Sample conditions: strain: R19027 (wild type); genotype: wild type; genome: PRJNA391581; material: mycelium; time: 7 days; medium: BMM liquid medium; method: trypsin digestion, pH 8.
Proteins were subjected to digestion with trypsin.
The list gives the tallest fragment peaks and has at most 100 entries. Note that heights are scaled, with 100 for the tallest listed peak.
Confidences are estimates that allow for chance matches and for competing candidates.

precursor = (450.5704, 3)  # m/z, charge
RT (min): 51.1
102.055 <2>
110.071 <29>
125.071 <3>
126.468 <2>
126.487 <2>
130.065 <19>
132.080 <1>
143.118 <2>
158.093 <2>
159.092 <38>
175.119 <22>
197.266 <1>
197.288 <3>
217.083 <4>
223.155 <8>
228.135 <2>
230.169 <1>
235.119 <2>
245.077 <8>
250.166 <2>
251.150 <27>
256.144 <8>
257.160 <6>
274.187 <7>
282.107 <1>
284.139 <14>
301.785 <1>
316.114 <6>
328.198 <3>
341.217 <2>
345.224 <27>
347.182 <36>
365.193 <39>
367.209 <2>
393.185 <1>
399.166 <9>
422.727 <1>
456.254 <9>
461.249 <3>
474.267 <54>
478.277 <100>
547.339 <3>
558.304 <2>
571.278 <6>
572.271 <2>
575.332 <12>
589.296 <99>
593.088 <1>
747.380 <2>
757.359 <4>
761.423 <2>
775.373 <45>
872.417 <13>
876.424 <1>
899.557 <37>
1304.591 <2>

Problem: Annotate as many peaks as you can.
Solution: {"478.277": "b4", "589.296": "y5", "474.267": "y4", "775.373": "y6", "365.193": "b3", "159.092": "W immonium", "347.182": "b3-18", "110.071": "H immonium", "345.224": "y3", "251.150": "b2", "175.119": "y1", "284.139": "internal-PW", "575.332": "b5", "456.254": "y4-18", "399.166": "internal-PWD", "223.155": "a2", "256.144": "internal-PW-28", "245.077": "internal-DE", "274.187": "y2", "316.114": "internal-DEA", "257.160": "y2-17", "571.278": "y5-18", "757.359": "y6-18", "217.083": "internal-DE-28", "328.198": "y3-17", "461.249": "b4-17", "547.339": "a5", "572.271": "y5-17", "158.093": "y1-17", "228.135": "internal-LN", "341.217": "internal-LNL", "558.304": "b5-17", "102.055": "E immonium"}

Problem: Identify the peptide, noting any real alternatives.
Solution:
#1 HLNLPWDEAVR (confidence 0.99)